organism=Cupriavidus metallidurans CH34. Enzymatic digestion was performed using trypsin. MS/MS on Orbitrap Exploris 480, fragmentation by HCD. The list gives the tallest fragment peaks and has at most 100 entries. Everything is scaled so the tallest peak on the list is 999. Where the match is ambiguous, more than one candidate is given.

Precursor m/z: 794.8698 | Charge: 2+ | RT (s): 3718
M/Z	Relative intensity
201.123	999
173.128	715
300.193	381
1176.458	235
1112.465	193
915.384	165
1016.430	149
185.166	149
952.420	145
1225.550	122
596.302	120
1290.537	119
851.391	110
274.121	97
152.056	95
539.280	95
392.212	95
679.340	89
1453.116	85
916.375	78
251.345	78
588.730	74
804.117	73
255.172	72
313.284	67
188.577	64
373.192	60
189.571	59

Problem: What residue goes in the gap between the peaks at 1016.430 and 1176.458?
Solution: Here the gap is 160.028, a match for cysteine (C) with carbamidomethylation with its residue mass of 160.031.

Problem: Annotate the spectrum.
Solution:
| m/z | ion |
|---|---|
| 173.128 | a2 |
| 201.123 | b2 |
| 274.121 | int. LC[Carbamidomethyl] |
| 300.193 | b3 |
| 392.212 | y4 |
| 539.280 | y5 |
| 588.730 | y11^2+ |
| 596.302 | y6 |
| 679.340 | y7-64 |
| 851.391 | y9-64 |
| 915.384 | y9 |
| 1016.430 | y10 |
| 1112.465 | y11-64 |
| 1176.458 | y11 |
| 1225.550 | y12-64 |

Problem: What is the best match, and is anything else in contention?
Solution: TVVLC[Carbamidomethyl]TGDM[Oxidation]GFGSTK - firm, 99%